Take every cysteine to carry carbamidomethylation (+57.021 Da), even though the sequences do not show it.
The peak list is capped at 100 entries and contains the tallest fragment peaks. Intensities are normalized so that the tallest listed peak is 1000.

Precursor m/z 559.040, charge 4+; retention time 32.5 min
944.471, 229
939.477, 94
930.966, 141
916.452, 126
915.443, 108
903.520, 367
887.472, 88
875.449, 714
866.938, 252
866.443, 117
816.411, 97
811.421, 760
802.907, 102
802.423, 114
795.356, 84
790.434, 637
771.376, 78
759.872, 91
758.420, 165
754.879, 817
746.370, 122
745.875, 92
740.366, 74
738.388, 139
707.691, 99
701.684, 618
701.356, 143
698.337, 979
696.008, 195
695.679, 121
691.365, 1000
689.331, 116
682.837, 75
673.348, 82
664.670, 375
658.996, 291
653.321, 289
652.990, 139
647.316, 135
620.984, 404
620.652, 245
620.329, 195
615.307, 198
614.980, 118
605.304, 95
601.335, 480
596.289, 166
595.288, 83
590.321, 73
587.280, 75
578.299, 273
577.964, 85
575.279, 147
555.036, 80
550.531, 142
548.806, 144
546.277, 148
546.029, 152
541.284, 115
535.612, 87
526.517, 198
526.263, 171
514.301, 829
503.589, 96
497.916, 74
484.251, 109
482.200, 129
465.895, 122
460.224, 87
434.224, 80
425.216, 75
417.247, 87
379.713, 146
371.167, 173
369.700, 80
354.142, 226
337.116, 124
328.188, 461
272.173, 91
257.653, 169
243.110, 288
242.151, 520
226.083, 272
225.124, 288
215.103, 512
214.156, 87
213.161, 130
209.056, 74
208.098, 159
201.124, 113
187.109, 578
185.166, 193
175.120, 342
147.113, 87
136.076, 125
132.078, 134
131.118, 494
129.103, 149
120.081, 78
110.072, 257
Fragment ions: 110.072 = immonium H, 175.120 = y1, 214.156 = a2, 225.124 = b2-NH3, 242.151 = b2, 243.110 = int(QN), 257.653 = y4++, 354.142 = int(EHS), 369.700 = y6++, 371.167 = int(QNQ), 417.247 = y3, 425.216 = y7-H2O++, 434.224 = y7++, 465.895 = y12+++, 484.251 = b4, 503.589 = y13+++, 514.301 = y4, 541.284 = y14+++, 595.288 = b5-NH3, 601.335 = y5, 605.304 = y10++, 664.670 = y17+++, 689.331 = y12-H2O++, 698.337 = y12++, 738.388 = y6, 745.875 = y13-H2O++, 746.370 = y13-NH3++, 754.879 = y13++, 802.423 = y14-H2O++, 802.907 = y14-NH3++, 811.421 = y14++, 866.443 = y15-H2O++, 866.938 = y15-NH3++, 875.449 = y15++, 930.966 = y16-NH3++, 939.477 = y16++
Putative peptide: LQNQQLLGERGEEHSPLER [confident]
Modifications: none
Order taken from the database: L1-Q2, G8-E9, R10-E12, L17-E18

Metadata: Source species: Homo sapiens. How were the ions fragmented? By HCD.